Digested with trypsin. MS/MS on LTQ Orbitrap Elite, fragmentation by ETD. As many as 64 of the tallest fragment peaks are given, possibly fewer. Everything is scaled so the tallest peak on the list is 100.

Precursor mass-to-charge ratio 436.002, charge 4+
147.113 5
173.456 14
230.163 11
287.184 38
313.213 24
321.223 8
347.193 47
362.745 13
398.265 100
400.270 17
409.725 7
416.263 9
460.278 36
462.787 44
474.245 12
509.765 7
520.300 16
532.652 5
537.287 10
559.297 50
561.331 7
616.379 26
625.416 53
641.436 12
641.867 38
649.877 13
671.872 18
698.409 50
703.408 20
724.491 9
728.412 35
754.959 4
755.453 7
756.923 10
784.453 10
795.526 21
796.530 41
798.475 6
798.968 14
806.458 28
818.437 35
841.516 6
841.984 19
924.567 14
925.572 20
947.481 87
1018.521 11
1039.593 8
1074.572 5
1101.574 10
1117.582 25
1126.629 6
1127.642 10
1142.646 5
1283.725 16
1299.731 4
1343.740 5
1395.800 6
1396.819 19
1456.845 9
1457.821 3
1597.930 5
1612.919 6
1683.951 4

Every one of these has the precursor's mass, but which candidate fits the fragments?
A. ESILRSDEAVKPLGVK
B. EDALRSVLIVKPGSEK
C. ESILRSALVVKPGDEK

Best fit: A
Ion types: c and z; matched: 36 for A, 5 for B and 14 for C.

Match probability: 0.99
Peaks accounted for:
  147.113 y1
  641.436 y6
  1142.646 y11
  230.163 z2
  287.184 z3
  400.270 z4
  625.416 z6
  313.213 z6(2+)
  724.491 z7
  362.745 z7(2+)
  795.526 z8
  398.265 z8(2+)
  924.567 z9
  462.787 z9(2+)
  1039.593 z10
  520.300 z10(2+)
  1126.629 z11
  641.867 z12(2+)
  1395.800 z13
  698.409 z13(2+)
  754.959 z14(2+)
  798.475 z15(2+)
  532.652 z15(3+)
  347.193 c3
  460.278 c4
  616.379 c5
  703.408 c6
  818.437 c7
  409.725 c7(2+)
  947.481 c8
  474.245 c8(2+)
  1018.521 c9
  509.765 c9(2+)
  1117.582 c10
  559.297 c10(2+)
  671.872 c12(2+)
  728.412 c13(2+)
  756.923 c14(2+)
  806.458 c15(2+)
  796.530 z8+H
  925.572 z9+H
  1396.819 z13+H